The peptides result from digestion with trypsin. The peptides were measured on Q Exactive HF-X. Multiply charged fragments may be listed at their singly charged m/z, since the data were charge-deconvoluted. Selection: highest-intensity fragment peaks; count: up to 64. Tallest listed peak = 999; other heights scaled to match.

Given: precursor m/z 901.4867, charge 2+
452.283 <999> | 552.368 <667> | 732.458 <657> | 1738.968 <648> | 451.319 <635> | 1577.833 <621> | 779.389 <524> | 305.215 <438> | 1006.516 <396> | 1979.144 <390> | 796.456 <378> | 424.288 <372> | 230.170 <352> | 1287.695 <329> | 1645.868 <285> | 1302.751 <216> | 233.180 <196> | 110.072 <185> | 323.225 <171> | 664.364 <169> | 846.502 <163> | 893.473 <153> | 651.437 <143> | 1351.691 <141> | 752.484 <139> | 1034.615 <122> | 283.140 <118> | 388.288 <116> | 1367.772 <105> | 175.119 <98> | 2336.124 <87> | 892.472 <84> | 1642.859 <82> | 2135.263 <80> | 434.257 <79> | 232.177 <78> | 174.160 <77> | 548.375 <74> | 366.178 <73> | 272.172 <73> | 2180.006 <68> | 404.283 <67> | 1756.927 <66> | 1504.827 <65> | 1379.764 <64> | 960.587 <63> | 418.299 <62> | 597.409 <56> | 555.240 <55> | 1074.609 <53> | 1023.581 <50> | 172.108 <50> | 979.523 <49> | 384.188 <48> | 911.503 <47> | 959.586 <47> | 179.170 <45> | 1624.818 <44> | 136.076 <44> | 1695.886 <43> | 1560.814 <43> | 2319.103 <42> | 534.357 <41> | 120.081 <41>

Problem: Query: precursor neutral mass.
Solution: A neutral mass of 1800.959 Da follows from (m/z − 1.00728) × 2.

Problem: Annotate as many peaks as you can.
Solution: 120.081 (immonium F); 305.215 (intact tag); 424.288 (a1); 451.319 (y1); 452.283 (b1); 534.357 (y2-H2O); 552.368 (y2); 555.240 (internal-PDDIN); 664.364 (b3); 732.458 (y4-CH4SO); 779.389 (b4); 796.456 (y4); 846.502 (y5-CH4SO); 892.472 (b5); 893.473 (y5-NH3); 959.586 (y6-CH4SO); 1006.516 (b6); 1023.581 (y6); 1074.609 (y7-CH4SO)

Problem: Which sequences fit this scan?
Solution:
- [TMTpro]-FPDDINPM[Oxidation]TK[TMTpro]: 99%

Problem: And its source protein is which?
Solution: Succinate dehydrogenase assembly factor 4, mitochondrial (SDHAF4, A0A9F2R5F0), residues 73 to 82.

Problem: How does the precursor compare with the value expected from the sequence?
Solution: Calc. m/z 901.4861, error +0.6 ppm.

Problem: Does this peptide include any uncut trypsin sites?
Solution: No.

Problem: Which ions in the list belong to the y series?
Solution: y1, y2, y4 and y6.